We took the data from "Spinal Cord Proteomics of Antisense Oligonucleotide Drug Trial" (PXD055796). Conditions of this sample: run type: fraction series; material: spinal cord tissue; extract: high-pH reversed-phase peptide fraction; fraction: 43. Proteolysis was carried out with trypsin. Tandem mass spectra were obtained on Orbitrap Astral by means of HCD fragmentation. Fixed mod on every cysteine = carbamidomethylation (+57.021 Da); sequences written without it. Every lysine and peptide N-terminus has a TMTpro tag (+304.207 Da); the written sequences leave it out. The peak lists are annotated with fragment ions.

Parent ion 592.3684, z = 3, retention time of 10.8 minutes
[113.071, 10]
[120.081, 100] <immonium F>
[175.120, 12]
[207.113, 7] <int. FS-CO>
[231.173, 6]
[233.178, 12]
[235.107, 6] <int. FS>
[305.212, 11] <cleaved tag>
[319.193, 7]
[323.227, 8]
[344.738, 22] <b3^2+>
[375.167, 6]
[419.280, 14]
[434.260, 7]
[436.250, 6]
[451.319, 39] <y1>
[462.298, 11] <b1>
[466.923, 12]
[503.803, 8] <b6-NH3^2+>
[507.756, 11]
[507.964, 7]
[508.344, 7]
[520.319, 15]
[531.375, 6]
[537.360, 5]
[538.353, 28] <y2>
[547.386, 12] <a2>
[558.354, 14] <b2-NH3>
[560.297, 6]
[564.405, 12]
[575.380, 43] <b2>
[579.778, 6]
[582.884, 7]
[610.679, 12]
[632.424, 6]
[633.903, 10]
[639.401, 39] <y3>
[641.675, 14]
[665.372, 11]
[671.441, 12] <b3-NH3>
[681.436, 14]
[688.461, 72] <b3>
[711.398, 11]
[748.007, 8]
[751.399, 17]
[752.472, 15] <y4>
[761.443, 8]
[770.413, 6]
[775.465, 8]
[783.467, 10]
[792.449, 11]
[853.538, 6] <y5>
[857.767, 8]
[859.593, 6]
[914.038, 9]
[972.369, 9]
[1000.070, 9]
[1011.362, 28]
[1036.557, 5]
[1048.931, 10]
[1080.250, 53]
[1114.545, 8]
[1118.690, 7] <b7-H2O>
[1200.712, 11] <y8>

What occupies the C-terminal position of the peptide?
K, that is, lysine.

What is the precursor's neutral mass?
By the relation M = (m/z − 1.00728) × 3, M is 1774.083 Da.

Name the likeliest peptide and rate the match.
  R(+0.98)LIFSTITSK 0.90

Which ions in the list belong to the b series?
b1, b2 and b3.